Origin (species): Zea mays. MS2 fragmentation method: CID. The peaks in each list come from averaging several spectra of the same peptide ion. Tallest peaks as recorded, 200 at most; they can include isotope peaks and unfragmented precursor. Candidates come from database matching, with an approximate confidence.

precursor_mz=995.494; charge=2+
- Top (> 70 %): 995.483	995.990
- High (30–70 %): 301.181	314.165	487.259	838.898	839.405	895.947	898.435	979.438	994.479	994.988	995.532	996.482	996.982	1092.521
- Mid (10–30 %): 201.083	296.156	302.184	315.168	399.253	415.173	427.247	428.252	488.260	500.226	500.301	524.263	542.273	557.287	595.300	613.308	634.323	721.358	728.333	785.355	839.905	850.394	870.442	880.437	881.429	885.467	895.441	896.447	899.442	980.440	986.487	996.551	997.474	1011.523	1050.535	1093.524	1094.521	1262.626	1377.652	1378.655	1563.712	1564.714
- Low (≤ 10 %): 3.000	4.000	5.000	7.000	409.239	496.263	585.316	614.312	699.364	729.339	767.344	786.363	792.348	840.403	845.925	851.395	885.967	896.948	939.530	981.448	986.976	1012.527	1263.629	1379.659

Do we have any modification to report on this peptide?
Yes, the following: deamidation on N5.

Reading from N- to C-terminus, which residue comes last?
Lysine (K)

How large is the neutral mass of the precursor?
First m/z − 1.00728, then × 2: 1988.973 Da.

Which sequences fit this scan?
EALIN[+0.9840]ADGIIEESFWPGK (prob. 0.99)

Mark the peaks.
201.08 = b2 | 296.16 = b3-H2O | 301.18 = y3 | 302.18 = y3 M+1 | 314.17 = b3 | 315.17 = b3 M+1 | 399.25 = a4 | 409.24 = b4-H2O | 415.17 = int(IN[+0.9840]AD) | 427.25 = b4 | 428.25 = b4 M+1 | 487.26 = y4 | 488.26 = y4 M+1 | 524.26 = b5-H2O | 542.27 = b5 | 585.32 = a6 | 595.30 = b6-H2O | 613.31 = b6 | 614.31 = b6 M+1 | 634.32 = y5 | 721.36 = y6 | 728.33 = b7 | 729.34 = b7 M+1 | 767.34 = b8-H2O | 785.36 = b8 | 786.36 = b8 M+1 | 838.90 = y15²⁺ | 839.41 = y15²⁺ M+1 | 839.91 = y15²⁺ M+2 | 840.40 = y15²⁺ M+3 | 850.39 = y7 | 851.40 = y7 M+1 | 870.44 = a9 | 880.44 = b9-H2O | 881.43 = b9-H2O M+1 | 895.44 = y16²⁺ | 895.95 = y16²⁺ M+1 | 896.45 = y16²⁺ M+2 | 896.95 = y16²⁺ M+3 | 898.44 = b9 | 899.44 = b9 M+1 | 979.44 = y8 | 980.44 = y8 M+1 | 981.45 = y8 M+2 | 986.49 = precursor-H2O²⁺ | 986.98 = precursor-NH3²⁺ | 995.48 = precursor²⁺ | 995.99 = precursor²⁺ M+1 | 996.48 = precursor²⁺ M+2 | 996.98 = precursor²⁺ M+3 | 1011.52 = b10 | 1012.53 = b10 M+1 | 1092.52 = y9 | 1093.52 = y9 M+1 | 1094.52 = y9 M+2 | 1262.63 = y11 | 1263.63 = y11 M+1 | 1377.65 = y12 | 1378.66 = y12 M+1 | 1379.66 = y12 M+2 | 1563.71 = y14 | 1564.71 = y14 M+1

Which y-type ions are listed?
y3, y4, y5, y6, y7, y8, y9, y11, y12, y14, y15 and y16.

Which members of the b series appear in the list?
b2, b3, b4, b5, b6, b7, b8, b9 and b10.

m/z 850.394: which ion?
mz=850.394; ion=y7; description=the last 7 residues (ESFWPGK), charge 1+